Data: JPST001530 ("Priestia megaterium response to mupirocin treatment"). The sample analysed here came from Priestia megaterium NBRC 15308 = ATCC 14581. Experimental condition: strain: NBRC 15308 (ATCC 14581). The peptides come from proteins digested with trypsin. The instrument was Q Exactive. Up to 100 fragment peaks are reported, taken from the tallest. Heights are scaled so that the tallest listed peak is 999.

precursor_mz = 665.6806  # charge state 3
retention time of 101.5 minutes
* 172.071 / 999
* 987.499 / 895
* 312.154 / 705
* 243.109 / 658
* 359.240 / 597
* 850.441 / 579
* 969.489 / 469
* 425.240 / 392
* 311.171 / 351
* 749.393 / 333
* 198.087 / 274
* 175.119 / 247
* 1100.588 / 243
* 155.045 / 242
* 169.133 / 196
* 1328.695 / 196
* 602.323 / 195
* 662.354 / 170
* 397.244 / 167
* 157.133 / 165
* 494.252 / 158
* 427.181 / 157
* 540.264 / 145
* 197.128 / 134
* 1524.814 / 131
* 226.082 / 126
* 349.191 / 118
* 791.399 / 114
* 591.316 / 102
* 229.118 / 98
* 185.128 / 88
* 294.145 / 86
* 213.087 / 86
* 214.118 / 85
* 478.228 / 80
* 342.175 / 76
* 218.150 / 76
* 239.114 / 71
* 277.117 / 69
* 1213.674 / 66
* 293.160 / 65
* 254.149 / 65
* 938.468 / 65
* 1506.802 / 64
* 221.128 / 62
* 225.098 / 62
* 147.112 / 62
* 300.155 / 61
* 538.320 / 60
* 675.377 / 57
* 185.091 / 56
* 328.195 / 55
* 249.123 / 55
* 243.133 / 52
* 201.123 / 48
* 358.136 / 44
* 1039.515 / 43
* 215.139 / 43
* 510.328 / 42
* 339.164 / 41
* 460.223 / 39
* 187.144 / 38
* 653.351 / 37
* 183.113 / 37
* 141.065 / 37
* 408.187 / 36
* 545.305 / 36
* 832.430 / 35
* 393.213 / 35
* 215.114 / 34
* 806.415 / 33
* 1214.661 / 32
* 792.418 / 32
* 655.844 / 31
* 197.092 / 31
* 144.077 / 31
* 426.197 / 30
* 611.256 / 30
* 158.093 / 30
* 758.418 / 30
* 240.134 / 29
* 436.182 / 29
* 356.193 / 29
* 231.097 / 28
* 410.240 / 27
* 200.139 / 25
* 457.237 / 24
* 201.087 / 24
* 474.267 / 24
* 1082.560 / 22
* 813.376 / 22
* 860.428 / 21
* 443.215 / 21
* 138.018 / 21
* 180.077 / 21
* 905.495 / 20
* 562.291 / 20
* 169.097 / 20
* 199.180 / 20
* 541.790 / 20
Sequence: GNALDPVDLIHTFGADALR
Estimated probability: 99%
Alternative assignments: none
Modified residues: none | Error: -1.1 ppm | Share of listed intensity explained: 70% | Bond coverage: 15 of 18 | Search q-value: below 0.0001 | Species: Priestia megaterium | Neutral mass: 1994.020 Da | Order not shown by the fragments: G1-N2, P6-V7, A17-L18
Peak assignments: 144.077 [a2] | 155.045 [b2-NH3] | 157.133 [AL-CO internal] | 158.093 [y1-NH3] | 169.133 [PV-CO internal] | 172.071 [b2] | 175.119 [y1] | 185.091 [DP-CO internal] | 185.128 [AL internal] | 197.128 [PV internal] | 201.123 [LD-CO internal] | 213.087 [DP internal] | 215.114 [a3] | 221.128 [TF-CO internal] | 225.098 [b3-H2O] | 226.082 [b3-NH3] | 229.118 [LD internal] | 239.114 [HT internal] | 243.109 [b3] | 249.123 [TF internal] | 300.155 [ALD internal] | 312.154 [DPV internal] | 328.195 [a4] | 339.164 [b4-NH3] | 356.193 [b4] | 359.240 [y3] | 425.240 [LDPV internal] | 427.181 [DPVD internal] | 457.237 [y4-NH3] | 474.267 [y4] | 494.252 [y9²⁺] | 538.320 [PVDLI internal] | 541.790 [y10-H2O²⁺] | 545.305 [y5] | 602.323 [y6] | 655.844 [y12-H2O²⁺] | 675.377 [PVDLIH internal] | 749.393 [y7] | 832.430 [y8-H2O] | 850.441 [y8] | 987.499 [y9] | 1100.588 [y10] | 1213.674 [y11] | 1328.695 [y12] | 1506.802 [y14-H2O] | 1524.814 [y14]
Looks chimeric with: VNQIGTLTETFEAIEMAK (3+), giving 147.112 [y1] | 214.118 [b2] | 218.150 [y2] | 342.175 [b3] | 349.191 [y3] | 591.316 [y5] | 662.354 [y6] | 791.399 [y7] | 938.468 [y8] | 1039.515 [y9]